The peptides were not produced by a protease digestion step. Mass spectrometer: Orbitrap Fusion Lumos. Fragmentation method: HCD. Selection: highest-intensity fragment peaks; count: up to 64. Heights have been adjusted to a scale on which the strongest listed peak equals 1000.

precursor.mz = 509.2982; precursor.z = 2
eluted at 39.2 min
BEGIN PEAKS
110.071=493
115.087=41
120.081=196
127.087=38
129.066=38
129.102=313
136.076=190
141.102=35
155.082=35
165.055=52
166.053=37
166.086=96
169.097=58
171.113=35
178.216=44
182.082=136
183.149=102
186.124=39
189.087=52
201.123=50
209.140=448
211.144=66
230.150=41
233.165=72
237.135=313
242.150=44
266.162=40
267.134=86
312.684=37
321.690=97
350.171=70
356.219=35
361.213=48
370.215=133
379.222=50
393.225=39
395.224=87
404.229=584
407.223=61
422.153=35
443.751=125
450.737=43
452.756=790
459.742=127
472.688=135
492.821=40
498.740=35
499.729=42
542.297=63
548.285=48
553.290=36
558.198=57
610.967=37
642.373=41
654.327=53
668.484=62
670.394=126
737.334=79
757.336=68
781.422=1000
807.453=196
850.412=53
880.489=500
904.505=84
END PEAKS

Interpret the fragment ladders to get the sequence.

For the precursor at m/z 509.2982 in charge state 2+, the neutral mass is 1016.582 Da.

y ladder, read from the C-terminal end, beginning with water plus a proton (19.018):
y1 166.086: +147.068 = F
y2 267.134: +101.048 = T
y4 542.297: +275.163 = possibly F + K (order not shown)
y5 670.394: +128.097 = K
y6 807.453: +137.059 = H
y7 904.505: +97.052 = P
Going from the last y ion to the whole peptide (MH+): 113.08 = L/I

That gives LPHK<gap 275.163>TF; these steps do not settle the rest. L stands for leucine or isoleucine, which have the same mass.

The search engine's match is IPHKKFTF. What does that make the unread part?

275.163 Da is KF, whose residues add up to 275.163.
Total: 1016.581 Da calculated, 1016.582 Da from the precursor.

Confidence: 0.99
Annotation: {"110.071": "imm H", "120.081": "imm F", "166.086": "y1+", "183.149": "a2+", "211.144": "b2+", "267.134": "y2+", "395.224": "y6-H2O++", "404.229": "y6++", "443.751": "y7-H2O++", "452.756": "y7++", "542.297": "y4+", "670.394": "y5+", "807.453": "y6+", "904.505": "y7+"}